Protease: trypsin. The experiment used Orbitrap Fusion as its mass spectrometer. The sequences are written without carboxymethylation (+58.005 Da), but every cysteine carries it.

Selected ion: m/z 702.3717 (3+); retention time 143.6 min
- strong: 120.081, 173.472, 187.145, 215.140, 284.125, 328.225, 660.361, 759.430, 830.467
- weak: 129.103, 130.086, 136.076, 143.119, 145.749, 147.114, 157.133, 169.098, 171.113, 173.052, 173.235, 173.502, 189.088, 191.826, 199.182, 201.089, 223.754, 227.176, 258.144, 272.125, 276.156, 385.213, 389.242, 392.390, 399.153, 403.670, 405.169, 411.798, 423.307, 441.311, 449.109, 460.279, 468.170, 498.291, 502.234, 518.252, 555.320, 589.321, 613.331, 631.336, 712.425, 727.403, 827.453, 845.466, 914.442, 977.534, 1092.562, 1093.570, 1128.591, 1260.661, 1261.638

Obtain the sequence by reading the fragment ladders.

Precursor m/z 702.3717, charge 3+, neutral mass 2104.093 Da.

For the y series, read from the C-terminus and start from water plus a proton (19.018):
y1 147.114: +128.096 = K
y2 276.156: +129.042 = E
y3 389.242: +113.086 = L/I
y4 460.279: +71.037 = A
y5 589.321: +129.042 = E
y6 660.361: +71.040 = A
y7 759.430: +99.069 = V
y8 830.467: +71.037 = A
y9 977.534: +147.067 = F
y10 1092.562: +115.028 = D
y12 1260.661: +168.099 = a gap (could be A + P, in either order)
Mass difference, last y ion to MH+: 844.44 = a stretch that the mass alone does not identify

We read the b series from the N-terminus, starting from a proton (1.007):
b2 215.140: +214.133 = a gap (could be L/I + T, in either order)
b3 328.225: +113.085 = L/I
b4 441.311: +113.086 = L/I
b? 845.466: +404.155 = a stretch that the mass alone does not identify
b? 1128.591: +283.125 = a gap (could be P + W, in either order)

From these steps alone: [214.133]LL[404.155][168.099]DFAVAEALEK. L is written for L/I.

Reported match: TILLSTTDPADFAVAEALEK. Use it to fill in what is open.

214.133 Da is TI, whose residues add up to 214.132.
404.155 Da is STTD, whose residues add up to 404.154.
168.099 Da is PA, whose residues add up to 168.090.
Whole peptide: calculated 2104.094 Da, measured 2104.093.

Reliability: very strong
Ion assignments: 147.114 (y1), 276.156 (y2), 389.242 (y3), 460.279 (y4), 589.321 (y5), 660.361 (y6), 759.430 (y7), 830.467 (y8), 977.534 (y9), 1092.562 (y10), 1260.661 (y12), 215.140 (b2), 328.225 (b3), 441.311 (b4), 845.466 (b8), 1128.591 (b11), 129.103 (y1-H2O), 130.086 (y1-NH3), 258.144 (y2-H2O), 712.425 (b7-H2O), 827.453 (b8-H2O), 187.145 (a2), 143.119 (AV-CO internal), 169.098 (PA internal), 171.113 (AV internal), 189.088 (ST internal), 199.182 (IL-CO internal), 201.089 (AE internal), 227.176 (IL internal), 272.125 (AEA internal), 284.125 (DPA internal), 385.213 (AEAL internal), 399.153 (DPAD internal), 502.234 (PADFA internal), 120.081 (imm. F), 1093.570 (y10 iso1)